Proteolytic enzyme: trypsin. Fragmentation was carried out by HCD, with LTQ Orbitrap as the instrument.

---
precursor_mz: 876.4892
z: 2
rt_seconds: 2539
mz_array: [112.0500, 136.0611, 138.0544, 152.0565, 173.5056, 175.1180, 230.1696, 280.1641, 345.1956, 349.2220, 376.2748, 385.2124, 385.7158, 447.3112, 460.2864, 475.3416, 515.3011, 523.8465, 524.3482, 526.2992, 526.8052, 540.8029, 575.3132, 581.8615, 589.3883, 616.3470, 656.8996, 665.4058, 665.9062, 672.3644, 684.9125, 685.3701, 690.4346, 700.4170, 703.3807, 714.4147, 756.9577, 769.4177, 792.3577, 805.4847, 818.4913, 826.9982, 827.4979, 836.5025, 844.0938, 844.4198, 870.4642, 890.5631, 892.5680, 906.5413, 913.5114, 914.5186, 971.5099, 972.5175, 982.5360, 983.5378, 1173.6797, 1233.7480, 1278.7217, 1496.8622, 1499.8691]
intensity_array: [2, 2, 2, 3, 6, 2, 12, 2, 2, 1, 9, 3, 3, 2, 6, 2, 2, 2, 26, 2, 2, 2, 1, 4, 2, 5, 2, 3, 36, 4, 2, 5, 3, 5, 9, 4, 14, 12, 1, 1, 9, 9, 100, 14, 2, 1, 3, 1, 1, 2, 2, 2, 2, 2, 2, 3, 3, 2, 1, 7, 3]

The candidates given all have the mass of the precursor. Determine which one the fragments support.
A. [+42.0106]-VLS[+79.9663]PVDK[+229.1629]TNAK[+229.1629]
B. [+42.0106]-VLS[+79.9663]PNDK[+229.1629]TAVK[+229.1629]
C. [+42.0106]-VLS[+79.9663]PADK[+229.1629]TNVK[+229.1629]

Answer: C
Ion matches (b and y): 4 for A, 4 for B and 8 for C.

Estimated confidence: 0.99
Labelled peaks: 827.4979 [precursor-98^2+], 665.9062 [y(8)^2+], 524.3482 [y(5)^2+], 756.9577 [y(10)-98^2+], 230.1696 [tag ion], 376.2748 [y(1)], 700.4170 [y(9)-98^2+], 581.8615 [y(6)^2+], 690.4346 [y(4)], 475.3416 [y(2)], 656.8996 [y(8)-18^2+], 1233.7480 [y(7)], 589.3883 [y(3)], 1278.7217 [b(10)-98]